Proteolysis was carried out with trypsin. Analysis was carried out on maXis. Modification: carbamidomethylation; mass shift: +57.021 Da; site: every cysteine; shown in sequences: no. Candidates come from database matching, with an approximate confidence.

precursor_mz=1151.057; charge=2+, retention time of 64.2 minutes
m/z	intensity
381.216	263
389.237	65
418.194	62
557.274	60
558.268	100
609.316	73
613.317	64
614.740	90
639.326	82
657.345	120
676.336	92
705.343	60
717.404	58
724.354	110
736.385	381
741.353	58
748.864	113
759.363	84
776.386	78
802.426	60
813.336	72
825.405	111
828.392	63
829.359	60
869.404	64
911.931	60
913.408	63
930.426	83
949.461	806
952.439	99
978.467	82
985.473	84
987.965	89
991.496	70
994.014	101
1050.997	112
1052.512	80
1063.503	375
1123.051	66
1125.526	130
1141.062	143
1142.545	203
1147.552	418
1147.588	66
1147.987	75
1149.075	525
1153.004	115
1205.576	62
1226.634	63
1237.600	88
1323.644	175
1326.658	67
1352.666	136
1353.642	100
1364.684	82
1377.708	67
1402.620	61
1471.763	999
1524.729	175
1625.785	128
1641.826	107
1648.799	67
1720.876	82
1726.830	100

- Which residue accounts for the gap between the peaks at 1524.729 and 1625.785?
  The two peaks differ by 101.056; this matches threonine (T), residue mass 101.048.

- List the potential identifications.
  SLMGSVTTSNFLNPQDDLSFK, near certain, 99%

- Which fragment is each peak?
  y3	381.216
y5	609.316
y6	724.354
y8	949.461
y9	1063.503
y11	1323.644
y13	1524.729
y14	1625.785
y15	1726.830
y18^2	985.473
y19^2	1050.997
b7	676.336
b10	978.467
b11	1125.526
b13	1352.666
b6-H2O	557.274
b8-H2O	759.363
parent-NH3^2	1142.545

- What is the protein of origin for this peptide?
  Protein TOC75-3, chloroplastic (TOC75-3, Q9STE8), residues 493 to 513 (other genes whose proteins hold it: 3).

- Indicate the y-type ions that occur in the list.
  y3, y5, y6, y8, y9, y11, y13, y14, y15, y18 and y19.

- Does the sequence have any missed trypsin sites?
  No missed sites.

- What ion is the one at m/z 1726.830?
  The m/z 1726.830 peak is y15, meaning the last 15 residues (TTSNFLNPQDDLSFK), charge 1+.